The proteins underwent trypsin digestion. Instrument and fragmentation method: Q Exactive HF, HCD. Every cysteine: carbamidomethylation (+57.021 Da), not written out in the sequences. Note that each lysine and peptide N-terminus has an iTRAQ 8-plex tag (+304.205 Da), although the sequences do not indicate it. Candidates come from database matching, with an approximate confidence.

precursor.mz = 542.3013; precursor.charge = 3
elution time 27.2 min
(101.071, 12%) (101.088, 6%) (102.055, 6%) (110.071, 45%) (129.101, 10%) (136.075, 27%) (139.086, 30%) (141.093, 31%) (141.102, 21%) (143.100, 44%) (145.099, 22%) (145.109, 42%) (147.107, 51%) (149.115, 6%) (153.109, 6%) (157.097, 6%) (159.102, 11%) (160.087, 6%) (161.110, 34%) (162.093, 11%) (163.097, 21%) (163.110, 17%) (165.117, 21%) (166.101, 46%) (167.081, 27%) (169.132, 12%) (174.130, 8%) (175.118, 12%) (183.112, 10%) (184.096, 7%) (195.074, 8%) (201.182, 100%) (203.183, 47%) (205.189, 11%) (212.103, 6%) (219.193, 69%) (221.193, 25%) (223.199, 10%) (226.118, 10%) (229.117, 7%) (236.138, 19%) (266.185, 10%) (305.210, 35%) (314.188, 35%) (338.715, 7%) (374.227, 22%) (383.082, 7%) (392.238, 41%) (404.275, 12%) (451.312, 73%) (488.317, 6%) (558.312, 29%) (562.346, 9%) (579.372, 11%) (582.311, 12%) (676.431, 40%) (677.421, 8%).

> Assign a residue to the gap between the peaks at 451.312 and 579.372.
Here the gap is 128.060, a match for glutamine (Q) with its residue mass of 128.059.

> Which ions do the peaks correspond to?
451.312 = y1+ +K, 579.372 = y2+ +Q, 676.431 = y3+ +P, 338.715 = y3++, 392.238 = b1+ +S, 562.346 = y2-NH3+, 558.312 = b3-H3PO4+, 101.071 = Q immonium, 305.210 = cleaved tag

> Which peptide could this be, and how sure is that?
SPS(ph)PPVPQK
Estimated confidence: 98%

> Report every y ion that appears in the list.
y1, y2 and y3.

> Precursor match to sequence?
The expected m/z is 542.3022, making the error -1.6 ppm.

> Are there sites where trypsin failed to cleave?
Missed sites: 0.